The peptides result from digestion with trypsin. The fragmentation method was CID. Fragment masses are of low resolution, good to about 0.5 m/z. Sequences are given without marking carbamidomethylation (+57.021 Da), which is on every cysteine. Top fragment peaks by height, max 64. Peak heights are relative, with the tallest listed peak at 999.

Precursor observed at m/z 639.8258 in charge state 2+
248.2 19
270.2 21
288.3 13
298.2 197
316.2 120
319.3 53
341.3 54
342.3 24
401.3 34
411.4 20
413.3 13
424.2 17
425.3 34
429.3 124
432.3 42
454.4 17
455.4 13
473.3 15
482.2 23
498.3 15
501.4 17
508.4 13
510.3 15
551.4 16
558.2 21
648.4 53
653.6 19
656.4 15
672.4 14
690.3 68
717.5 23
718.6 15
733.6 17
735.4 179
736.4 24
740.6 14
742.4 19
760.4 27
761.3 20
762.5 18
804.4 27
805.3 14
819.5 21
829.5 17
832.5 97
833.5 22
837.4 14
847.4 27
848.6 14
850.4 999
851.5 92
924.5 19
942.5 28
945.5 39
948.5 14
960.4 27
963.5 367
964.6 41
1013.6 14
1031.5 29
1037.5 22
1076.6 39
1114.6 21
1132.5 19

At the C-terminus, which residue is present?
Lysine, written K.

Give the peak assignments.
319.3 is y3 +ATK | 432.3 is y4 +I | 648.4 is y6 +ES | 735.4 is y7 +S | 850.4 is y8 +D | 963.5 is y9 +I | 482.2 is y9^2+ | 1076.6 is y10 +L | 316.2 is b3 +DSL | 429.3 is b4 +I | 760.4 is b7 +DSE | 847.4 is b8 +S | 960.4 is b9 +I | 1031.5 is b10 +A | 717.5 is y7-H2O | 832.5 is y8-H2O | 945.5 is y9-H2O | 298.2 is b3-H2O | 411.4 is b4-H2O | 942.5 is b9-H2O | 1114.6 is b11-H2O | 401.3 is a4 | 819.5 is a8 | 736.4 is y7 isotope | 851.5 is y8 isotope | 964.6 is y9 isotope

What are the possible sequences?
DSLIDSESIATK
Probability correct: 0.99

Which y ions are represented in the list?
y3, y4, y6, y7, y8, y9 and y10.

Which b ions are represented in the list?
b3, b4, b7, b8, b9 and b10.

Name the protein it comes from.
Sugar ABC transporter substrate-binding protein (B9G79_08760, A0A1Z3N887, Bdellovibrio bacteriovorus), residues 460 to 471.